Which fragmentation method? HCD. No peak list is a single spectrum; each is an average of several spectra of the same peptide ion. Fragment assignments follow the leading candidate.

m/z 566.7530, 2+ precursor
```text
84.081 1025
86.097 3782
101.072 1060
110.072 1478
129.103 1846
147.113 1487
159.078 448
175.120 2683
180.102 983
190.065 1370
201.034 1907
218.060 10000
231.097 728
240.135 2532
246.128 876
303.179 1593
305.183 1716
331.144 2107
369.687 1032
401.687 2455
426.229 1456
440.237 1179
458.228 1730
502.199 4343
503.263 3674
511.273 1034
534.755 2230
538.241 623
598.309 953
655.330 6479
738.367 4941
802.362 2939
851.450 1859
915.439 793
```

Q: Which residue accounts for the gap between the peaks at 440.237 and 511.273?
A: Between the peaks lies a gap of 71.036, matching alanine (A), for which the residue mass is 71.037.

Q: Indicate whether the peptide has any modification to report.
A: Yes, list carbamidomethylation on C2 and oxidation on M4.

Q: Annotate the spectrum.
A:
m/z 175.120: y1
m/z 303.179: y2
m/z 440.237: y3
m/z 511.273: y4
m/z 598.309: y5
m/z 655.330: y6
m/z 802.362: y7
m/z 401.687: y7^2
m/z 915.439: y8
m/z 458.228: y8^2
m/z 538.241: y9^2
m/z 218.060: b2
m/z 331.144: b3
m/z 738.367: y7-CH4SO
m/z 369.687: y7-CH4SO^2
m/z 851.450: y8-CH4SO
m/z 426.229: y8-CH4SO^2
m/z 190.065: a2
m/z 534.755: prec-CH4SO^2
m/z 159.078: internal-SA
m/z 86.097: imm(L/I)
m/z 101.072: imm(Q)
m/z 110.072: imm(H)

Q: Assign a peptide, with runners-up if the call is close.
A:
1. GC(cam)IM(ox)GSAHQR	0.99

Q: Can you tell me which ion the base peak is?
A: The peak at m/z 218.060 comes from b2, that is, the first 2 residues (GC), charge 1+.

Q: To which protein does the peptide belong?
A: Pyridoxal phosphate phosphatase YigL (yigL, P27848), residues 228 to 237.